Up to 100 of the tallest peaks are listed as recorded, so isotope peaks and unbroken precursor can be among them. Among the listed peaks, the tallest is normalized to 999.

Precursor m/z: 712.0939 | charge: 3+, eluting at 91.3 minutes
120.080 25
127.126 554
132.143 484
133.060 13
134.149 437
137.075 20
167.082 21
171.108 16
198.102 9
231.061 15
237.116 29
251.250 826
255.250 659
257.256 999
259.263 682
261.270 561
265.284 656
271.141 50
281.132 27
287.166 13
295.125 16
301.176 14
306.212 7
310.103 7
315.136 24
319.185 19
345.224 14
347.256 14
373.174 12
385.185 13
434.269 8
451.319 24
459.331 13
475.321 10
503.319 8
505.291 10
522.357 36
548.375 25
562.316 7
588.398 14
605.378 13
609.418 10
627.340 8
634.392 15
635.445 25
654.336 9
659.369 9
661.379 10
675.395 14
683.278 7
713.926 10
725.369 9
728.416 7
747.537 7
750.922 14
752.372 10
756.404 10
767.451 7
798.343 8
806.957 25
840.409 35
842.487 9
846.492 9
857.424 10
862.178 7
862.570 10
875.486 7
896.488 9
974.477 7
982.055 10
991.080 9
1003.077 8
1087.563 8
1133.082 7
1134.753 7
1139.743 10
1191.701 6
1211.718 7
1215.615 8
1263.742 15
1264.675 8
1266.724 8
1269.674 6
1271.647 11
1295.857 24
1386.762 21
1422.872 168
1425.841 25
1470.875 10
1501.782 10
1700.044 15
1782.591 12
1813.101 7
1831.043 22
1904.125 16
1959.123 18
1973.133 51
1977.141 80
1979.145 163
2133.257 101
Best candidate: [TMTpro]-EGYADK[TMTpro]NLIAK[TMTpro]
Confidence in the match: fairly high
Chemical formula: C78[13C]21H163N17[15N]6O27; Monoisotopic mass: 2133.2615 Da; Mass error: -0.8 ppm; Protein: Protein BUD31 homolog (Bud31, G3I387); Position in protein: 81-91
Marked peaks: 127.126: tag reporter | 132.143: tag reporter | 134.149: tag reporter | 451.319: y1 | 522.357: y2 | 635.445: y3 | 654.336: b3 | 725.369: b4 | 806.957: b9++ | 840.409: b5 | 842.487: b10++ | 862.570: y5 | 1386.762: b7

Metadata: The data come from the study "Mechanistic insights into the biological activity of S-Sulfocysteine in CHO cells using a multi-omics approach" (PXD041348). The analysed material came from Cricetulus griseus. Sample conditions: run type: fraction series; strain: CHO-K1 GS; material: cells; extract: tryptic peptides, high pH reversed-phase fraction; fraction: fraction 3. The proteins had been digested by trypsin. Acquisition was done on timsTOF Pro.